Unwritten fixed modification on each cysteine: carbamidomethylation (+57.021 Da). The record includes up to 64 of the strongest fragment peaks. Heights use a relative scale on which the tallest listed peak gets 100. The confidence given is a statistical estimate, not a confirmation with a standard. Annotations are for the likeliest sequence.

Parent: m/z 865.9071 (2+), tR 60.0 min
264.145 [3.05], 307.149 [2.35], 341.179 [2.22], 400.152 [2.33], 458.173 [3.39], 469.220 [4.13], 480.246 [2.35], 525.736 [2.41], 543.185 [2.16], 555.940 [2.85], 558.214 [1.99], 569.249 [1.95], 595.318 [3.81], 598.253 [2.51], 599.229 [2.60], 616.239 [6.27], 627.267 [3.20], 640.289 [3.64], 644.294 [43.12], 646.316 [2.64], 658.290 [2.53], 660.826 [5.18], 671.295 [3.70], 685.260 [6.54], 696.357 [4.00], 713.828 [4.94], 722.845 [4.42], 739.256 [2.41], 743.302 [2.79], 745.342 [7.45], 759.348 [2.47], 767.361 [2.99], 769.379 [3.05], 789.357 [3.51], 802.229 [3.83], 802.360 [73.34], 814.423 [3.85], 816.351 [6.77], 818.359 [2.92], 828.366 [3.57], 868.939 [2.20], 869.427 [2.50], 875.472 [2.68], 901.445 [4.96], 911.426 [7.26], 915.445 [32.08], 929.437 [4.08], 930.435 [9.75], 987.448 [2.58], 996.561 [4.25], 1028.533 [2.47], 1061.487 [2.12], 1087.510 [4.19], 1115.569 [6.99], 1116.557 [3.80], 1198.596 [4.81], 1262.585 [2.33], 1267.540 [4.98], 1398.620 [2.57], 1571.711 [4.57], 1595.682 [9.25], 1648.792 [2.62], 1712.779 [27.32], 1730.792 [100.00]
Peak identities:
mz,ion
644.294,y5
745.342,y6
802.360,y7
915.445,y8
1028.533,y9
1115.569,y10
1262.585,y11
616.239,b5
816.351,b7
929.437,b8
1087.510,b10
627.267,y5-NH3
1198.596,y11-CH4SO
685.260,b6-H2O
911.426,b8-H2O
901.445,a8
1730.792,prec
458.173,int FYM[Oxidation]
Ranked matches:
- TGFYM[Oxidation]SLIGTPDEQR (prob. 0.99)
Calculated monoisotopic mass: 1729.7981 Da
Precursor mass error: +0.9 ppm
Matched intensity: 64%
Protein's organism: Escherichia coli
Measured neutral mass: 1729.800 Da

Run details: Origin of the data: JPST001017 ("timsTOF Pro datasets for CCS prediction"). In terms of species, the sample is from Escherichia coli. Conditions of this sample: run type: fraction series; extract: tryptic digest, SCX StageTip fractionation; fraction: SCX fraction 1. Digestion was done with trypsin. The data come from timsTOF Pro.